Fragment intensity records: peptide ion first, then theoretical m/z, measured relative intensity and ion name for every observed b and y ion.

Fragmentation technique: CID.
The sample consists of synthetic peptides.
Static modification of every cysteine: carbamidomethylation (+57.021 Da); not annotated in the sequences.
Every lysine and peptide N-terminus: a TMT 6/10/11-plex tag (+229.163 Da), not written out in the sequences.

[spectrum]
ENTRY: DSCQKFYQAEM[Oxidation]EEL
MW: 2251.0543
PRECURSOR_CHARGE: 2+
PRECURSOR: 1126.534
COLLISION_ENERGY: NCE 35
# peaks
pk 1907.872 12 [y13]
pk 1715.846 6 [b10]
pk 1586.804 12 [b9]
pk 1515.767 19 [b8]
pk 1387.708 25 [b7]
pk 1224.645 25 [b6]
pk 1077.576 25 [b5]
pk 1060.987 100 [b13++]
pk 996.466 50 [b12++]
pk 931.945 19 [b11++]
pk 858.427 94 [b10++]
pk 793.906 38 [b9++]
pk 758.387 50 [b8++]
pk 694.358 12 [b7++]
pk 345.197 12 [b1]

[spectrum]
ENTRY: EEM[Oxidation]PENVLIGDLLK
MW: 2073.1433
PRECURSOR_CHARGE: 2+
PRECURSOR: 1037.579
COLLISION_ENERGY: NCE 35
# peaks
pk 1715.945 4 [y13]
pk 1698.882 11 [b13]
pk 1586.902 14 [y12]
pk 1585.798 7 [b12]
pk 1472.714 38 [b11]
pk 1439.867 79 [y11]
pk 1357.687 4 [b10]
pk 1342.814 3 [y10]
pk 1300.666 31 [b9]
pk 1213.772 27 [y9]
pk 1187.582 24 [b8]
pk 1099.729 17 [y8]
pk 1074.497 25 [b7]
pk 1000.660 41 [y7]
pk 975.429 10 [b6]
pk 887.576 37 [y6]
pk 861.386 10 [b5]
pk 774.492 84 [y5]
pk 732.344 1 [b4]
pk 717.471 13 [y4]
pk 635.291 23 [b3]
pk 602.444 100 [y3]
pk 489.360 24 [y2]
pk 488.255 47 [b2]
pk 376.276 24 [y1]
pk 359.213 14 [b1]

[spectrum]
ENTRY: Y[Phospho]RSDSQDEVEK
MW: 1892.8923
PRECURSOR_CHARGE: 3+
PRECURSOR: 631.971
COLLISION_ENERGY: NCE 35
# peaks
pk 1178.574 2 [y8]
pk 1161.478 2 [b7]
pk 1063.547 23 [y7]
pk 1046.451 4 [b6]
pk 976.515 3 [y6]
pk 918.392 4 [b5]
pk 848.456 8 [y5]
pk 831.360 5 [b4]
pk 759.819 11 [b10++]
pk 733.429 43 [y4]
pk 716.333 8 [b3]
pk 711.357 3 [y10++]
pk 695.298 18 [b9++]
pk 645.764 13 [b8++]
pk 604.387 66 [y3]
pk 589.791 27 [y8++]
pk 581.242 100 [b7++]
pk 532.277 23 [y7++]
pk 523.729 19 [b6++]
pk 505.318 32 [y2]
pk 473.200 8 [b1]
pk 459.700 8 [b5++]
pk 424.732 7 [y5++]
pk 416.184 67 [b4++]
pk 376.276 35 [y1]
pk 367.218 7 [y4++]
pk 358.670 5 [b3++]
pk 315.154 5 [b2++]
pk 302.697 1 [y3++]

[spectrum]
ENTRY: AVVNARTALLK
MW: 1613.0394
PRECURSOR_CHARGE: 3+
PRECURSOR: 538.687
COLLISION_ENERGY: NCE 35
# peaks
pk 1125.694 2 [b9]
pk 774.529 45 [y5]
pk 684.424 25 [b5]
pk 673.481 35 [y4]
pk 657.427 45 [y10++]
pk 619.893 35 [b10++]
pk 613.387 27 [b4]
pk 607.893 29 [y9++]
pk 602.444 40 [y3]
pk 563.351 24 [b9++]
pk 558.359 9 [y8++]
pk 506.809 7 [b8++]
pk 501.337 11 [y7++]
pk 499.344 24 [b3]
pk 489.360 100 [y2]
pk 471.290 13 [b7++]
pk 465.819 5 [y6++]
pk 420.766 42 [b6++]
pk 400.276 22 [b2]
pk 376.276 69 [y1]
pk 301.207 15 [b1]

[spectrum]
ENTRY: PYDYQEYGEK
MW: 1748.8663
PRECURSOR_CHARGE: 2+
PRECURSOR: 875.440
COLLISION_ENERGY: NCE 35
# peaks
pk 1423.658 3 [y9]
pk 1374.605 13 [b9]
pk 1260.595 11 [y8]
pk 1245.562 4 [b8]
pk 1188.541 10 [b7]
pk 1145.568 94 [y7]
pk 1025.478 23 [b6]
pk 982.504 8 [y6]
pk 896.435 11 [b5]
pk 854.446 9 [y5]
pk 768.377 8 [b4]
pk 725.403 27 [y4]
pk 605.313 100 [b3]
pk 562.340 14 [y3]
pk 505.318 3 [y2]
pk 491.756 1 [y6++]
pk 490.286 8 [b2]
pk 376.276 13 [y1]

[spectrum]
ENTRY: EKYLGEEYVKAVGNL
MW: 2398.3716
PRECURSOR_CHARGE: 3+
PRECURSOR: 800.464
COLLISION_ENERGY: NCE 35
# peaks
pk 1569.856 3 [b9]
pk 1407.768 7 [y11]
pk 1307.725 3 [b7]
pk 1221.704 13 [y9]
pk 1178.682 7 [b6]
pk 1134.646 3 [b14++]
pk 1092.661 27 [y8]
pk 1077.624 17 [b13++]
pk 1049.640 17 [b5]
pk 1049.114 13 [b12++]
pk 1021.090 7 [y14++]
pk 999.579 37 [b11++]
pk 992.618 7 [b4]
pk 964.061 57 [b10++]
pk 929.598 20 [y7]
pk 879.534 7 [b3]
pk 830.530 30 [y6]
pk 785.432 23 [b9++]
pk 760.930 3 [y12++]
pk 735.898 53 [b8++]
pk 704.388 7 [y11++]
pk 654.366 100 [b7++]
pk 589.845 70 [b6++]
pk 525.323 17 [b5++]
pk 496.813 17 [b4++]
pk 440.271 20 [b3++]

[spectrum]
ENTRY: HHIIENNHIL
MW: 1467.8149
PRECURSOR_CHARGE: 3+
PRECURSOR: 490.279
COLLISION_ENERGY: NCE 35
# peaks
pk 965.541 2 [y8]
pk 852.457 49 [y7]
pk 739.373 24 [y6]
pk 730.456 2 [b4]
pk 669.367 6 [b9++]
pk 617.372 8 [b3]
pk 612.825 100 [b8++]
pk 610.331 8 [y5]
pk 551.804 12 [y9++]
pk 544.296 41 [b7++]
pk 504.288 57 [b2]
pk 430.253 16 [b5++]
pk 426.732 2 [y7++]
pk 382.245 2 [y3]
pk 367.229 26 [b1]
pk 365.732 27 [b4++]
pk 309.190 78 [b3++]
pk 252.648 29 [b2++]
pk 248.648 8 [y4++]
pk 245.186 8 [y2]

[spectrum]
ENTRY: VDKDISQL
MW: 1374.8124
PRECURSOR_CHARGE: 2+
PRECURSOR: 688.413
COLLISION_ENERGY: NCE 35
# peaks
pk 1116.667 3 [b6]
pk 1047.588 8 [y7]
pk 1029.635 3 [b5]
pk 932.561 21 [y6]
pk 916.550 5 [b4]
pk 801.523 2 [b3]
pk 622.866 41 [b7++]
pk 575.304 2 [y5]
pk 558.837 22 [b6++]
pk 524.298 1 [y7++]
pk 515.321 14 [b5++]
pk 460.277 2 [y4]
pk 458.779 100 [b4++]
pk 444.266 24 [b2]
pk 329.239 5 [b1]

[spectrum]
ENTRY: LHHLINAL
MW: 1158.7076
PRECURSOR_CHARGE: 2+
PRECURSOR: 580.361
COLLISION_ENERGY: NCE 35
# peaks
pk 843.540 13 [b5]
pk 730.456 17 [b4]
pk 680.409 4 [y6]
pk 617.372 11 [b3]
pk 543.350 1 [y5]
pk 514.814 100 [b7++]
pk 480.313 14 [b2]
pk 479.295 55 [b6++]
pk 430.266 3 [y4]
pk 422.274 18 [b5++]
pk 365.732 22 [b4++]
pk 343.254 2 [b1]
pk 317.182 3 [y3]